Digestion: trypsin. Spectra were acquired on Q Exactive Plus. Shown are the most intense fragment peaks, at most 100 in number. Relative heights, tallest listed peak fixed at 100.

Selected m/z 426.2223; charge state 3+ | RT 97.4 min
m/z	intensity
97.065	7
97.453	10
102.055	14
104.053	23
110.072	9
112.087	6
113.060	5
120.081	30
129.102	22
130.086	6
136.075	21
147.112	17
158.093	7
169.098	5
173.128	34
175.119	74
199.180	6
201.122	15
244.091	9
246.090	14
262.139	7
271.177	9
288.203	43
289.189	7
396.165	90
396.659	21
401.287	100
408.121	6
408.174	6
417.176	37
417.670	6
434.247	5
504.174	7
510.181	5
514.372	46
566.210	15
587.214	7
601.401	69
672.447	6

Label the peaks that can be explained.
102.055  immonium E
104.053  immonium M
112.087  immonium R-NH3
158.093  y1-NH3
173.128  internal SL-CO
175.119  y1
201.122  internal SL
244.091  internal NE
246.090  b2
271.177  y2-NH3
288.203  y2
401.287  y3
504.174  b4
514.372  y4
587.214  b5-H2O
601.401  y5

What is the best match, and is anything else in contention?
MNEETASLLLR [very strong, 99%]

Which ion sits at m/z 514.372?
m/z 514.372 = y4; the last 4 residues (LLLR), charge 1+.

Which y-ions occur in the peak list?
y1, y2, y3, y4 and y5.